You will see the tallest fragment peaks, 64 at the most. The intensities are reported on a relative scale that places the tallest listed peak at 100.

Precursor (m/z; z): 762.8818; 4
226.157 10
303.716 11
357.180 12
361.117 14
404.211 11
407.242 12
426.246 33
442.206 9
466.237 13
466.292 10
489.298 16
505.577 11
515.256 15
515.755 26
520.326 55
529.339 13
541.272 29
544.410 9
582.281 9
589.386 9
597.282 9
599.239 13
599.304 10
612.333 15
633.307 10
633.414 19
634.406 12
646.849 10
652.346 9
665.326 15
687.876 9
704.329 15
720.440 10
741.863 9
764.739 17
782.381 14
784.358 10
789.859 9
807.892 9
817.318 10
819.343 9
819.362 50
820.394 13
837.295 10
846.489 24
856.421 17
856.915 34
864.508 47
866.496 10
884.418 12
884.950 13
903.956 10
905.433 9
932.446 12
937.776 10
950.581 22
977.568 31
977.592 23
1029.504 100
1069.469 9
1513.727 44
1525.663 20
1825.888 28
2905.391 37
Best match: ILHGVISSGLMDNPTPTSAQPIDYDAHAK 0.99
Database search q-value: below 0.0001
From protein: Beta-glucosidase (CCNA_01832, A0A0H3C8A9)
Organism: Caulobacter vibrioides
Measured neutral mass: 3047.498 Da
Residues whose order the peaks leave open: I1-V5, S8-G9, M11-D12, P16-Q20, A26-K29
Explained peaks: 357.180 internal PTSA, 361.117 internal MDN, 407.242 internal LHGV, 426.246 y4, 489.298 b10^2, 515.256 y9^2, 520.326 b5, 541.272 y5, 612.333 b12^2, 633.414 b6, 704.329 y6, 720.440 b7, 807.892 y15^2, 819.362 y7, 846.489 b9-H2O, 856.421 y16^2, 856.915 y16^2 13C, 864.508 b9, 932.446 y8, 977.568 b10, 1029.504 y9, 1513.727 y14, 1825.888 y17

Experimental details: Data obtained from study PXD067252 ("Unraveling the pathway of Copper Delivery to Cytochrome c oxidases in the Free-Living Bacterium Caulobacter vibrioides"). organism=Caulobacter vibrioides NA1000. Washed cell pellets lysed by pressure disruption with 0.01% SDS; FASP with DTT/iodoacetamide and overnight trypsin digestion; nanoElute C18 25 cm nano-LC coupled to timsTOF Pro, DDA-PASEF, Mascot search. Digest: trypsin. Instrument | timsTOF Pro.